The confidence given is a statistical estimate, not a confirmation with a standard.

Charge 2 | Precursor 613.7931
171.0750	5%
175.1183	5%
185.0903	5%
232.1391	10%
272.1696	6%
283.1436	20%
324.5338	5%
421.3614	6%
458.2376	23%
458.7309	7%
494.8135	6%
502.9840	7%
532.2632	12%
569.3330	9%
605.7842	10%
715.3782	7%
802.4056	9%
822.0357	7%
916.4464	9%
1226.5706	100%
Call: YFNSEKPEGR [99%]
Explained intensity: 38%
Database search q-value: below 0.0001
Precursor neutral mass: 1225.572 Da
Specificity: one end was not made by the enzyme
Residues the ladder does not order: E5-K6, P7-E8
Fragment assignments:
- 458.24: y4
- 283.14: a2
- 532.26: y9 2+
- 232.14: y2
- 802.41: y7
- 916.45: y8
- 458.73: y8 2+
- 715.38: y6
- 175.12: y1

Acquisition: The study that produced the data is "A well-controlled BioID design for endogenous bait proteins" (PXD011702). The sample was prepared from Homo sapiens. Proteolytic enzyme: trypsin. Spectra from Q Exactive. Fragment peaks have been charge-reduced to 1+ wherever their charge could be determined.